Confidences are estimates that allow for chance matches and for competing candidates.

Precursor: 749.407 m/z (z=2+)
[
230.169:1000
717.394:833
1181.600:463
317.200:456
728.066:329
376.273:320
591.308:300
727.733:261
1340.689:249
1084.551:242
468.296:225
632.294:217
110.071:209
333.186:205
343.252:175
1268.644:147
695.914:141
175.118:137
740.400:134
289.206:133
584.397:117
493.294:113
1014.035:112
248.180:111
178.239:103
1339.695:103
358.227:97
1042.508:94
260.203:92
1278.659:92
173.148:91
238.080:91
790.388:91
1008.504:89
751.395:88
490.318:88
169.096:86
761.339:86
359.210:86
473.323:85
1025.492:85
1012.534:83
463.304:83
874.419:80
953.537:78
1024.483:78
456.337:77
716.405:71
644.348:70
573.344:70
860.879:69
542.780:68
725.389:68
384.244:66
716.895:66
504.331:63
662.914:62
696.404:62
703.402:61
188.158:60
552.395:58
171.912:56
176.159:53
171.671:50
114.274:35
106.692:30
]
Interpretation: (tmt)-SPPLLESPDASR (almost certain, 99%)
Modified residues: a TMT 6/10/11-plex tag on the N-terminus
Chemical formula: C62[13C]4H109N16[15N]O22
Theoretical neutral mass: 1496.8038 Da
Share of listed intensity explained: 38%
Bonds covered: 8 of 11
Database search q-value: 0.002
Protein match: Sorting nexin-17 (SNX17, A0ABI7X699)
Position in protein: 415-426
Taxon: Felis catus
Precursor neutral mass: 1496.799 Da
Peak annotations: {"175.12": "y1+", "333.19": "y3+", "632.29": "y6+", "761.34": "y7+", "874.42": "y8+", "1084.55": "y10+", "542.78": "y10++", "1181.60": "y11+", "591.31": "y11++", "317.20": "b1+", "953.54": "b7+", "493.29": "b3-H2O+", "289.21": "a1+", "740.40": "precursor-H2O++", "230.17": "intact tag"}

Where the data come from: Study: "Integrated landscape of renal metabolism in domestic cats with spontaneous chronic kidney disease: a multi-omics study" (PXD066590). Sample origin: Felis catus. The sample: material: kidney cortex. Proteolytic enzyme: trypsin. The mass spectrometer used for acquisition was Orbitrap Fusion Lumos.